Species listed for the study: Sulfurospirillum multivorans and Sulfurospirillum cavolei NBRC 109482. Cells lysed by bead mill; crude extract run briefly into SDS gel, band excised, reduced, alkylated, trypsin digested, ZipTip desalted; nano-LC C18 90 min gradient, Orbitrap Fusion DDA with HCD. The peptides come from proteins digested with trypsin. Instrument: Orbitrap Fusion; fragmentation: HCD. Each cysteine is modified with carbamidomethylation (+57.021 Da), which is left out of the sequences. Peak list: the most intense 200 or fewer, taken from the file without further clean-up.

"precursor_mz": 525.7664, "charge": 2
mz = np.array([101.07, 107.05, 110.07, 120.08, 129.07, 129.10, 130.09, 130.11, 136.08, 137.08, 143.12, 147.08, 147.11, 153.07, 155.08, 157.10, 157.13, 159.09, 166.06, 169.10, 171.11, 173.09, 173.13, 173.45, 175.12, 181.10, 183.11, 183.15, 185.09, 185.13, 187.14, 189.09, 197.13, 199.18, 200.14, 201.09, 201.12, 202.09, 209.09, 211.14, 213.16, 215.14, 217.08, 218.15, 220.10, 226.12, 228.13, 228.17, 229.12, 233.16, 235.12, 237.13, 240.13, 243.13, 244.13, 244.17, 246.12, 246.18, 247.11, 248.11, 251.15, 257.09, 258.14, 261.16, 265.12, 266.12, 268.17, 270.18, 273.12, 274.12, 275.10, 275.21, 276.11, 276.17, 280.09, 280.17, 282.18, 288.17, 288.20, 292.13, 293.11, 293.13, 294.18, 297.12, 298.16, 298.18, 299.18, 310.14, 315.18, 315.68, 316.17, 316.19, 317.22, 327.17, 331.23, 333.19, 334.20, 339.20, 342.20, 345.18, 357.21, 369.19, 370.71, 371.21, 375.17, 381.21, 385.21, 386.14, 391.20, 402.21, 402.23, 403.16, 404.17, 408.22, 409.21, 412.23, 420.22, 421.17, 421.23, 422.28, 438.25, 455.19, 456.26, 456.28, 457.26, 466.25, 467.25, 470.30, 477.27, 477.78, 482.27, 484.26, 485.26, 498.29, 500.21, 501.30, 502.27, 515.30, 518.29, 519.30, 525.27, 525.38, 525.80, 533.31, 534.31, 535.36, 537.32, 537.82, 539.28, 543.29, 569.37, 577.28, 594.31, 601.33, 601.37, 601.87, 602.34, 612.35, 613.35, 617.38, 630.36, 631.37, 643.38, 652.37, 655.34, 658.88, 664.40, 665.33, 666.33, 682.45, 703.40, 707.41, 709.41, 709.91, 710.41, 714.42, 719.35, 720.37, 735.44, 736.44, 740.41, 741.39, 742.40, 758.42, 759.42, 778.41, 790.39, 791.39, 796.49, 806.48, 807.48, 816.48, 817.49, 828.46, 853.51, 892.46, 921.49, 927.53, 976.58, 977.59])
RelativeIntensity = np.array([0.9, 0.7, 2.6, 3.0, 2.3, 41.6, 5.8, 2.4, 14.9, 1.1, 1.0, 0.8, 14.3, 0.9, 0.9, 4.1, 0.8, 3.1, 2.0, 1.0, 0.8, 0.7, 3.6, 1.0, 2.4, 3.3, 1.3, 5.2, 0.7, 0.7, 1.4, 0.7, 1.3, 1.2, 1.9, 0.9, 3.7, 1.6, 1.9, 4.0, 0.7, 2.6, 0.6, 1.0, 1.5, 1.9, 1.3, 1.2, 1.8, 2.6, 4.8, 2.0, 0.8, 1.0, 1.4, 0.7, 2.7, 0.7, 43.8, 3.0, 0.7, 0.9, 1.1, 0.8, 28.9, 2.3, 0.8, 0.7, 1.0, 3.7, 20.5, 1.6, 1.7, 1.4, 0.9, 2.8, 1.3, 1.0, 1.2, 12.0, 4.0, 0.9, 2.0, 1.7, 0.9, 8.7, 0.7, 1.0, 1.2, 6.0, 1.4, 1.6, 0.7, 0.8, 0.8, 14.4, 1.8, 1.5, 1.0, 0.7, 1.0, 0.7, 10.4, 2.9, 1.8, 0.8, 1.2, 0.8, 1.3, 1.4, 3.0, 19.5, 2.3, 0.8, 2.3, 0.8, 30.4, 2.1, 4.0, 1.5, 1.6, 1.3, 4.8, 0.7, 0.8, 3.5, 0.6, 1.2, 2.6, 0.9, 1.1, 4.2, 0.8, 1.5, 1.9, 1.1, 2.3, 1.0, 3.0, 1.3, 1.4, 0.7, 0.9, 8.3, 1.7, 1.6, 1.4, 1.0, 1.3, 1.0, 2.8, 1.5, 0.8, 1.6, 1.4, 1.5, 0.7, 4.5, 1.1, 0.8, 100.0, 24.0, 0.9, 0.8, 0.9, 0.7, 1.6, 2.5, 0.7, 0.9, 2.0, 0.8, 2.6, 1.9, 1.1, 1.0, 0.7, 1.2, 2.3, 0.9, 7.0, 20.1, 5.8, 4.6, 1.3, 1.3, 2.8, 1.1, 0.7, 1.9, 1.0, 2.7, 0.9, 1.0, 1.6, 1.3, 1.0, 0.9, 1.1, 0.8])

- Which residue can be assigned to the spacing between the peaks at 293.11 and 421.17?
  Taking the difference yields 128.06, in agreement with glutamine (Q), residue mass 128.06.

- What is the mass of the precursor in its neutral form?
  1049.518 Da, obtained as 2 × (m/z − 1.00728).

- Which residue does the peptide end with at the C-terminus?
  Lysine, written K.

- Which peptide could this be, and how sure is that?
  EYQPLSWK
Assignment confidence: confident, 99%
Could also be: none

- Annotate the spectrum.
  imm Q 101.07; y1-H2O 129.10; y1-NH3 130.09; y1-H2O isotope 130.11; imm Y 136.08; imm Y isotope 137.08; y1 147.11; imm W 159.09; internal LS-CO 173.13; internal LS-H2O 183.11; internal PL-CO 183.15; internal LS 201.12; internal PL 211.14; internal QP 226.12; internal SW-CO 246.12; a2 265.12; a2 isotope 266.12; internal SW 274.12; b2-H2O 275.10; b2-H2O isotope 276.11; internal PLS-H2O 280.17; internal YQ 292.13; b2 293.11; internal YQ isotope 293.13; internal PLS 298.18; internal PLS isotope 299.18; y2-H2O 315.18; y5++ 315.68; y2-NH3 316.17; y5++ isotope 316.19; y2 333.19; y2 isotope 334.20; internal QPL 339.20; y6-H2O++ 370.71; y6-H2O++ isotope 371.21; y3-H2O 402.21; b3-H2O 403.16; b3-H2O isotope 404.17; y3 420.22; b3 421.17; y3 isotope 421.23; internal PLSW 484.26; internal PLSW isotope 485.26; b4-H2O 500.21; internal YQPL 502.27; y4-H2O 515.30; y4 533.31; y4 isotope 534.31; y5-H2O 612.35; y5-H2O isotope 613.35; y5 630.36; y5 isotope 631.37; y6-H2O 740.41; y6-NH3 741.39; y6-NH3 isotope 742.40; y6 758.42; y6 isotope 759.42; y7 921.49
Probably mixed in: GVTDKPGIAAEIFKK [z=3] - b2 157.10; b3 258.14; y2 275.21; y3 422.28; y4 535.36; b7 655.34; y5 664.40; y6 735.44; y7 806.48; y9 976.58